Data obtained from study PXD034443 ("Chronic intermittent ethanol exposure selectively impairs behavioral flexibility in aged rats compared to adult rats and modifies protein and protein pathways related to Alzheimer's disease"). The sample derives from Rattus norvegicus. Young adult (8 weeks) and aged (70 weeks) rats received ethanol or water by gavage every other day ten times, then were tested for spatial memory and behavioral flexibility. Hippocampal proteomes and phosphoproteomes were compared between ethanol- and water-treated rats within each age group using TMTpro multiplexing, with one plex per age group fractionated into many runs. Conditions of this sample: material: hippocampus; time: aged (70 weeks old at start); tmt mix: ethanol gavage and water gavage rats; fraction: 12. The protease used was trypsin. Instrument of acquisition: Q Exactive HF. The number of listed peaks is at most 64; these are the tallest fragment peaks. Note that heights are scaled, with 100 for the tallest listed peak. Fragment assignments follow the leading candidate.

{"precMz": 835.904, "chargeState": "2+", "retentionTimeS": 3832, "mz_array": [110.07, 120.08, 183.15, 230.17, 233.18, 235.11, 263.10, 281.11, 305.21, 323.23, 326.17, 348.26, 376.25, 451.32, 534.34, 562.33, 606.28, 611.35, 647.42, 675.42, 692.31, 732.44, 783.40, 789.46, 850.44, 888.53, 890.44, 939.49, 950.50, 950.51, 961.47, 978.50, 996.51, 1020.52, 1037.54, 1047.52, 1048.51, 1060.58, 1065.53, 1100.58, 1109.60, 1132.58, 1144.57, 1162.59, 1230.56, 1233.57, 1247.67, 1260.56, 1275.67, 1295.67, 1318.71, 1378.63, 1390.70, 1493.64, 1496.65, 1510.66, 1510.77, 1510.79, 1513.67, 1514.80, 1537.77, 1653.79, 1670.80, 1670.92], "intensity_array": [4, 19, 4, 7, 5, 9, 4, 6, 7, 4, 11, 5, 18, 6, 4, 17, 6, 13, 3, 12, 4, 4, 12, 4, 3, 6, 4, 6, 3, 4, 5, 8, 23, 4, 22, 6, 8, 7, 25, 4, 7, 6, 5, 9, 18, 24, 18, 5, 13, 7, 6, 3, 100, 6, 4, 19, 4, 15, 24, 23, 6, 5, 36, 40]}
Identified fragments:
281.11,y2
606.28,y5
850.44,b4
978.50,b6
1065.53,b7
1162.59,b8
1275.67,b9
1390.70,b10
1537.77,b11
263.10,y2-H2O
890.44,b5-NH3
961.47,b6-NH3
1047.52,b7-H2O
1048.51,b7-NH3
1144.57,b8-H2O
950.50,a6
1037.54,a7
1247.67,a9
1670.80,p
326.17,PLD internal
120.08,imm. F
305.21,tag ion
Best match: [TMTpro]-MREEGASPLDFD
Est. probability: 99%
Also possible: -
Formula: C65[13C]7H112N16[15N]2O25S
Theoretical neutral mass: 1669.7942 Da
Explained intensity: 44%
Bond coverage: 7 of 11
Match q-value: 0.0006
Protein: Vesicle-fusing ATPase (Nsf, Q9QUL6)
Measured neutral mass: 1669.793 Da
Cleavage: one end was not made by the enzyme